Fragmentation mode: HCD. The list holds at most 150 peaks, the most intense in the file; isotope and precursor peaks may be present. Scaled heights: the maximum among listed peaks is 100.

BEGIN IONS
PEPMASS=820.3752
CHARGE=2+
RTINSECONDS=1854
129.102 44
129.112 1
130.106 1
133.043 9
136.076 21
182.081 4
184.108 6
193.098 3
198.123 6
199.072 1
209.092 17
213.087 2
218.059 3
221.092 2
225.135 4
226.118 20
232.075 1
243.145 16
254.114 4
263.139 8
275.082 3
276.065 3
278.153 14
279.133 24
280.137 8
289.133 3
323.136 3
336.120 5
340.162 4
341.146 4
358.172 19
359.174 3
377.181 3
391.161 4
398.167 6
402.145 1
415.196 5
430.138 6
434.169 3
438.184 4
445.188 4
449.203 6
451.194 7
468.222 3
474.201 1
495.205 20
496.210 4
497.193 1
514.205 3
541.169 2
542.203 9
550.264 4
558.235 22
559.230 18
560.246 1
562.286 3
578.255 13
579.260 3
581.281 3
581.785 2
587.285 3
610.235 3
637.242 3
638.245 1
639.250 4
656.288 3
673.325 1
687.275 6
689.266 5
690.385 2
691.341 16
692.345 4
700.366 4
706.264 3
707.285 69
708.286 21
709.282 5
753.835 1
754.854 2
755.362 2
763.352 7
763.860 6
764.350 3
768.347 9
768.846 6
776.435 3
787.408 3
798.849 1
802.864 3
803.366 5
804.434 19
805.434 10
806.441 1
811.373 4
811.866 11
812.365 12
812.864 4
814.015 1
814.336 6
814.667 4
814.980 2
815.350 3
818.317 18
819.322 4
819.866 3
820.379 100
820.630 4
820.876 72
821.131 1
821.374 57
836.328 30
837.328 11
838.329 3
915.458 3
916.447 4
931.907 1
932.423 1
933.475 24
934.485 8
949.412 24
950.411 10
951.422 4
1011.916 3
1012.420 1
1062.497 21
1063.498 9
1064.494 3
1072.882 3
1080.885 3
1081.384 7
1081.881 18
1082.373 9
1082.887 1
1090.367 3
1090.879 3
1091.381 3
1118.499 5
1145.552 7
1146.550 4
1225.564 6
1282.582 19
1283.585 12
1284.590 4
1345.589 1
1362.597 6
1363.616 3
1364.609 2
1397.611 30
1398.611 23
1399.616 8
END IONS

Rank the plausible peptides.
1) NKDGYLIEPDGCKMG - 99%

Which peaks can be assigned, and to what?
136.076 = imm(Y), 193.098 = int. GY-CO, 213.087 = int. PD, 221.092 = int. GY, 225.135 = b(2)-H2O, 226.118 = b(2)-NH3, 243.145 = b(2), 276.065 = int. DGC, 289.133 = int. GCK, 336.120 = int. DGY, 340.162 = b(3)-H2O, 341.146 = b(3)-NH3, 358.172 = b(3), 359.174 = b(3) isotope, 398.167 = b(4)-NH3, 415.196 = b(4), 438.184 = y(4), 449.203 = int. DGYL, 495.205 = y(5), 496.210 = y(5) isotope, 550.264 = a(5), 560.246 = b(5)-H2O, 578.255 = b(5), 579.260 = b(5) isotope, 610.235 = y(6), 673.325 = b(6)-H2O, 691.341 = b(6), 692.345 = b(6) isotope, 707.285 = y(7), 708.286 = y(7) isotope, 763.352 = y(14)^2, 776.435 = a(7), 787.408 = b(7)-NH3, 804.434 = b(7), 805.434 = b(7) isotope, 806.441 = b(7) 2nd isotope, 811.373 = parent-H2O^2, 811.866 = parent-NH3^2, 812.365 = parent-NH3^2 isotope, 812.864 = parent-NH3^2 2nd isotope, 818.317 = y(8)-H2O, 819.322 = y(8)-H2O isotope, 820.379 = parent^2, 820.876 = parent^2 isotope, 821.374 = parent^2 2nd isotope, 836.328 = y(8), 837.328 = y(8) isotope, 838.329 = y(8) 2nd isotope, 915.458 = b(8)-H2O, 916.447 = b(8)-NH3, 933.475 = b(8), 934.485 = b(8) isotope, 949.412 = y(9), 950.411 = y(9) isotope, 951.422 = y(9) 2nd isotope, 1062.497 = y(10), 1063.498 = y(10) isotope, 1064.494 = y(10) 2nd isotope, 1145.552 = b(10), 1146.550 = b(10) isotope, 1225.564 = y(11), 1282.582 = y(12), 1283.585 = y(12) isotope, 1284.590 = y(12) 2nd isotope, 1397.611 = y(13), 1398.611 = y(13) isotope, 1399.616 = y(13) 2nd isotope